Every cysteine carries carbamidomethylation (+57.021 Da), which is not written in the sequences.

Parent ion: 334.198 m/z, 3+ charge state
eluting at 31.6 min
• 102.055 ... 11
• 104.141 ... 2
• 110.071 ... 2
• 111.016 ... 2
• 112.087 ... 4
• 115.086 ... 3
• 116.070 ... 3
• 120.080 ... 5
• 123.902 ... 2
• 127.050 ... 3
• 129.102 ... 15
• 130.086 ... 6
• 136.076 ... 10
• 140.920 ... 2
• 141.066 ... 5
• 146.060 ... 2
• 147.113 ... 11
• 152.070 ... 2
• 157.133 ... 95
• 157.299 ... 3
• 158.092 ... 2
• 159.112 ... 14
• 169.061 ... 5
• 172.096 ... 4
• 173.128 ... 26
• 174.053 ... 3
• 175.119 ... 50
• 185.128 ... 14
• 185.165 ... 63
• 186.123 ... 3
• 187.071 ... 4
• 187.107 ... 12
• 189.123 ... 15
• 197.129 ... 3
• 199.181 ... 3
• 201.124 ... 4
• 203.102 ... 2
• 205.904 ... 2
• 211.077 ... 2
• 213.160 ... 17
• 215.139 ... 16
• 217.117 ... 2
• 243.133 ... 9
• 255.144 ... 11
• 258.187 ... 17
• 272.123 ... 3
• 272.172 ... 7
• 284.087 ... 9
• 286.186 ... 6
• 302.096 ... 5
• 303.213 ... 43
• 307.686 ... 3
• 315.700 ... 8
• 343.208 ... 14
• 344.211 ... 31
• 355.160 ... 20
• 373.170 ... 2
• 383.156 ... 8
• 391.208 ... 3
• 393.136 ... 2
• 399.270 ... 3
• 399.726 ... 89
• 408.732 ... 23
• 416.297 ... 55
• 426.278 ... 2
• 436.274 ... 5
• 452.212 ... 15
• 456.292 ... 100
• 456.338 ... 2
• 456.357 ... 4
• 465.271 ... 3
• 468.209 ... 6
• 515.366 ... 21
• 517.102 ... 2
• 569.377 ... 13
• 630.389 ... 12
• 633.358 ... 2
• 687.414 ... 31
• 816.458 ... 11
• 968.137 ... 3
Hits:
- ALEGDVIKR | 99%
Mods: none
Molecular formula: C43H77N13O14
Cleavages seen: 8 of 8
Matched peaks: 102.06 immonium E | 112.09 immonium R-NH3 | 157.13 a2 | 158.09 y1-NH3 | 169.06 int EG-H2O | 175.12 y1 | 185.13 b2 | 185.17 int VI-CO | 187.07 int EG | 213.16 int VI | 215.14 int LE-CO | 243.13 int LE | 258.19 y4++ | 272.12 int GDV | 284.09 int EGD-H2O | 286.19 y2-NH3 | 302.10 int EGD | 303.21 y2 | 315.70 y5++ | 344.21 y6++ | 399.27 y3-NH3 | 399.73 y7-H2O++ | 408.73 y7++ | 416.30 y3 | 465.27 y8++ | 468.21 b5-H2O | 515.37 y4 | 630.39 y5 | 687.41 y6 | 816.46 y7

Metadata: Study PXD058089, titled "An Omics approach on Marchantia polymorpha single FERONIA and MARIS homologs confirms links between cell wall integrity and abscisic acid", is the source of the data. Sampled organism(s): Marchantia polymorpha. Recorded for this sample: run type: fraction series; material: thallus with rhizoids; pooled conditions: Tak-1, Tak-2, Mpfer-1, Mpmri-1; extract: strong cation exchange fractionation; fraction: SCX fraction 8. The digest was prepared with trypsin. Note that the data were acquired on Q Exactive Plus with HCD fragmentation.